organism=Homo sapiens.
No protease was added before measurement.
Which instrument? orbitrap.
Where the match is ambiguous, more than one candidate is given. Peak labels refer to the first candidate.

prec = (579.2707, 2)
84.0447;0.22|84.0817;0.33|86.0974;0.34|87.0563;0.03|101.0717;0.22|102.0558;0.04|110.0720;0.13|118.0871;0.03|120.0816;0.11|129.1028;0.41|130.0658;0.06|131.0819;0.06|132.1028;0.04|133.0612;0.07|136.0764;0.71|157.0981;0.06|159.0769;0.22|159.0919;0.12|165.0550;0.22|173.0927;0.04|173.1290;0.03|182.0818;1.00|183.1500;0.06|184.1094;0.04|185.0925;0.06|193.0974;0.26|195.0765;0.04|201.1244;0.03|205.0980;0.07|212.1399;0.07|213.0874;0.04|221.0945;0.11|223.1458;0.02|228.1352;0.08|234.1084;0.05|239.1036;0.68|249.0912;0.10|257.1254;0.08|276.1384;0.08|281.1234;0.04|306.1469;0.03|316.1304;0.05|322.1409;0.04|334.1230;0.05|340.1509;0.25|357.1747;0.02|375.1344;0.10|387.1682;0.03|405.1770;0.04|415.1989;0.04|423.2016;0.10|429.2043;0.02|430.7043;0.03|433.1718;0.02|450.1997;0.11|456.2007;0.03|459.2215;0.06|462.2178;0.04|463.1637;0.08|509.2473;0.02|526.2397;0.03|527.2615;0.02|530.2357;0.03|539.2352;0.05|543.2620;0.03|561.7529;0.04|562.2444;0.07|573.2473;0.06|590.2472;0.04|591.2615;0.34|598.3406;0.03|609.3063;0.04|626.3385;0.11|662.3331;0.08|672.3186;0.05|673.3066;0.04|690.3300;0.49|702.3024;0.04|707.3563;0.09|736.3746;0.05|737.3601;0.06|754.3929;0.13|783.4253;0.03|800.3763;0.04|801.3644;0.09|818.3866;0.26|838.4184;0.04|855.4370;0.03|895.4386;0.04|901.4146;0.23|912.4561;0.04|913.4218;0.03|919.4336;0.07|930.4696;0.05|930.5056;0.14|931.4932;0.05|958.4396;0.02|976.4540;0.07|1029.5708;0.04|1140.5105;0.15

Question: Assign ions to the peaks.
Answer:
* 182.0818 = y1 +Y
* 239.1036 = y2 +G
* 340.1509 = y3 +T
* 276.1384 = b2 +KM[+15.9949]
* 462.2178 = b3 +W
* 591.2615 = b4 +E
* 690.3300 = b5 +V
* 818.3866 = b6 +Q
* 919.4336 = b7 +T
* 976.4540 = b8 +G
* 221.0945 = y2-18
* 322.1409 = y3-18
* 450.1997 = y4-18
* 212.1399 = b2-64
* 527.2615 = b4-64
* 573.2473 = b4-18
* 672.3186 = b5-18
* 673.3066 = b5-17
* 754.3929 = b6-64
* 800.3763 = b6-18
* 801.3644 = b6-17
* 855.4370 = b7-64
* 912.4561 = b8-64
* 958.4396 = b8-18
* 662.3331 = a5
* 131.0819 = internal-TG-28
* 159.0769 = internal-TG
* 228.1352 = internal-VQ
* 316.1304 = internal-WE
* 334.1230 = internal-M[+15.9949]W
* 357.1747 = internal-EVQ
* 415.1989 = internal-WEV
* 463.1637 = internal-M[+15.9949]WE
* 84.0447 = imm. E-18
* 84.0817 = imm. K-17
* 101.0717 = imm. Q
* 102.0558 = imm. E
* 136.0764 = imm. Y
* 159.0919 = imm. W

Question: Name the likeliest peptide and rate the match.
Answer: KM[+15.9949]WEVQTGY, confident, 99%